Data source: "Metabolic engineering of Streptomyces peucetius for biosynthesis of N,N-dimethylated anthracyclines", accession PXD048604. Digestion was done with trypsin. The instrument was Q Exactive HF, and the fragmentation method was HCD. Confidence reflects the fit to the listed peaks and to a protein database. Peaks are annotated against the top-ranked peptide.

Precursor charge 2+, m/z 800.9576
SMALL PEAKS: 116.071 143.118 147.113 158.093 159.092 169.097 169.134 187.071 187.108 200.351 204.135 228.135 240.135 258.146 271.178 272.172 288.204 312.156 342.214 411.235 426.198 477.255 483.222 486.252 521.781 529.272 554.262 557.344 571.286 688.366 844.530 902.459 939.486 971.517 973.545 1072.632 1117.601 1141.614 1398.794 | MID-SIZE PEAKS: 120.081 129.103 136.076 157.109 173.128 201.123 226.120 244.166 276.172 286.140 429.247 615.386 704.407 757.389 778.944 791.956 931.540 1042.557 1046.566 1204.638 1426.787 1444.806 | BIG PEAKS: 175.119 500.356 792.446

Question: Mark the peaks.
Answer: 175.119 -> y1 +R, 288.204 -> y2 +L, 844.530 -> y8, 1072.632 -> y10 +VE, 1444.806 -> y14, 529.272 -> b5, 757.389 -> b7 +VE, 971.517 -> b9 +TI, 1042.557 -> b10 +A, 521.781 -> b10++, 1141.614 -> b11 +V, 1426.787 -> b14 +TAL, 157.109 -> y1-H2O, 158.093 -> y1-NH3, 271.178 -> y2-NH3, 342.214 -> y3-NH3, 477.255 -> b9-H2O++, 1398.794 -> a14, 791.956 -> prec-H2O++, 792.446 -> prec-NH3++

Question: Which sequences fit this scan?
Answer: RAATEVETIAVTALR (secure, 99%)